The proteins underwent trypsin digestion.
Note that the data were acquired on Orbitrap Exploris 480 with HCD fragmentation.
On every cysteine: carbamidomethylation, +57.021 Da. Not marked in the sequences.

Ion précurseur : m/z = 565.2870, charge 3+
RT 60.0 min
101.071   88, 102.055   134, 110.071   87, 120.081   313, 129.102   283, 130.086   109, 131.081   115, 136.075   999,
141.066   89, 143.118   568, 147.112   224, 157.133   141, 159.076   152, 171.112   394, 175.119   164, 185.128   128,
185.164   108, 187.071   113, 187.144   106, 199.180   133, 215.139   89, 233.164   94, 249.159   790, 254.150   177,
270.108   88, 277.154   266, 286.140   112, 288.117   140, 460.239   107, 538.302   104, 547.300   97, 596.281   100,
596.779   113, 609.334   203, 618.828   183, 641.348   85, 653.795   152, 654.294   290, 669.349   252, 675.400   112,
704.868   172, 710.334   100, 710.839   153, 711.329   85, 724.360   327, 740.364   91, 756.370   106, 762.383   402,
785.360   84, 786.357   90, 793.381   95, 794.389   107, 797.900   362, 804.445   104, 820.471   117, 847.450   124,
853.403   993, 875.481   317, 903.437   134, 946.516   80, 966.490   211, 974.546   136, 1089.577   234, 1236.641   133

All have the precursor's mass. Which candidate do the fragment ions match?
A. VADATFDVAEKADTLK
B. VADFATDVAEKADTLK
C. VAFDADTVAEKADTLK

A

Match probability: 0.90
What each peak is:
a2	143.118
y14²⁺	762.383
b2	171.112
y15²⁺	797.900
y8	875.481
immonium F	120.081
y1-H2O	129.102
y12²⁺	669.349
y10	1089.577
y1	147.112
y11²⁺	618.828
y13²⁺	704.868
DAT internal	288.117
y9	974.546
immonium E	102.055
y11	1236.641
y6	675.400
b3	286.140
y1-NH3	130.086
y7	804.445
DAT-H2O internal	270.108
Probable second peptide in the scan: YLEDASYLR (2+), giving y1 175.119, b2 277.154, y5 609.334, y6 724.360, y7 853.403, y8 966.490